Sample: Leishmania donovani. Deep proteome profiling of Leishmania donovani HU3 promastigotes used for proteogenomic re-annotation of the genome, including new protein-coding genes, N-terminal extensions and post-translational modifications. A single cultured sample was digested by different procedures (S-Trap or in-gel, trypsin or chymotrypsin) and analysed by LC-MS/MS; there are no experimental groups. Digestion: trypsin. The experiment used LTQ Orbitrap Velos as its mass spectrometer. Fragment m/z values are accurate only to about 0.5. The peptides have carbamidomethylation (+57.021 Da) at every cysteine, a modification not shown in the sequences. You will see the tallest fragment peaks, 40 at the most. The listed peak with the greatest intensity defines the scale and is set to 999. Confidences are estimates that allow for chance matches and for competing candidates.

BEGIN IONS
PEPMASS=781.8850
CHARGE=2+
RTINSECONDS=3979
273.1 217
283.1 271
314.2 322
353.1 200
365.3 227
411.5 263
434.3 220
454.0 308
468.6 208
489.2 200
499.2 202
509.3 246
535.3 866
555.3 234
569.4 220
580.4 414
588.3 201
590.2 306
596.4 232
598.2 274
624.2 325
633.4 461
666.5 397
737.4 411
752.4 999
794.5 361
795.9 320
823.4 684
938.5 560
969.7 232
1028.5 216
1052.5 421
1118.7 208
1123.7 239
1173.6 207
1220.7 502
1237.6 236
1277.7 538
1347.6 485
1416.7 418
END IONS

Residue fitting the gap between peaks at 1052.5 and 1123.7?
The step is 71.2; alanine (A) has residue mass 71.0 and matches it.

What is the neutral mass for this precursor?
By the relation M = (m/z − 1.00728) × 2, M is 1561.755 Da.

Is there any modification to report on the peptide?
The answer is no.

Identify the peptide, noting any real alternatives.
TLAGPANDAGCTSLSK
How sure: almost certain
Not ruled out: none close

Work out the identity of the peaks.
  752.4 y7
  535.3 y5
  823.4 y8
  938.5 y9
  1277.7 y13
  1220.7 y12
  1052.5 y10
  1416.7 b15
  1123.7 y11
  434.3 y4
  1028.5 b11